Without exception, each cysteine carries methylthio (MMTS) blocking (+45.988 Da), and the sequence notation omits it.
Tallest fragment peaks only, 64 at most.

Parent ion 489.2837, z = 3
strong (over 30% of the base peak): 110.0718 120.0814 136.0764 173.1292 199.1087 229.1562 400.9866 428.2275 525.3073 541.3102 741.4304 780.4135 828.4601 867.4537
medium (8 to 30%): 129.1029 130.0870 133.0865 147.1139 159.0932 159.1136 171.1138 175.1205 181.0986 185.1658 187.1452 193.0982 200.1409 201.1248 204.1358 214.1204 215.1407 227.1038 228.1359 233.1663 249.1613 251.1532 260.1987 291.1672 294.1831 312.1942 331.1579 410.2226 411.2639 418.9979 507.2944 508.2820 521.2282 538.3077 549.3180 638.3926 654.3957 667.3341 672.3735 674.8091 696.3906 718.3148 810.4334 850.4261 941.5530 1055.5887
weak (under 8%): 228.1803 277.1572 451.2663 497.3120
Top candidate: PTIVNISSILHSGK
Match confidence: 99%
Elemental formula: C65H112N18O20
Monoisotopic mass: 1464.8300 Da
Precursor error: -0.5 ppm
Bonds covered: 12 of 13
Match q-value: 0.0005
Protein match: 3-oxoacyl-[acyl-carrier-protein] reductase (OAR1, P35731)
Order not shown by the fragments: P1-T2
Marked peaks: {"imm(H)": 110.0718, "y1-18": 129.1029, "y1-17": 130.0870, "y1": 147.1139, "a2": 171.1138, "b2-18": 181.0986, "b2": 199.1087, "y2": 204.1358, "y3": 291.1672, "b3-18": 294.1831, "b3": 312.1942, "y4-18": 410.2226, "b4": 411.2639, "y4": 428.2275, "internal SILH": 451.2663, "a5": 497.3120, "b5-18": 507.2944, "b5-17": 508.2820, "b5": 525.3073, "y5": 541.3102, "b6": 638.3926, "y6": 654.3957, "y7": 741.4304, "y8": 828.4601, "y9": 941.5530, "y10": 1055.5887}

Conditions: The sample comes from Saccharomyces cerevisiae. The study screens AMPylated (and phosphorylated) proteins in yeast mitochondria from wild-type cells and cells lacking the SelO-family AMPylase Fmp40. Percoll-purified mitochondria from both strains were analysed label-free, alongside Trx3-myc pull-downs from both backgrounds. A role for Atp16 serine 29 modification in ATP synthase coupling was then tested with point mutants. Recorded for this sample: material: mitochondria; method: Orbitrap Exploris 480, DDA positive mode. The protein sample was treated with trypsin for digestion.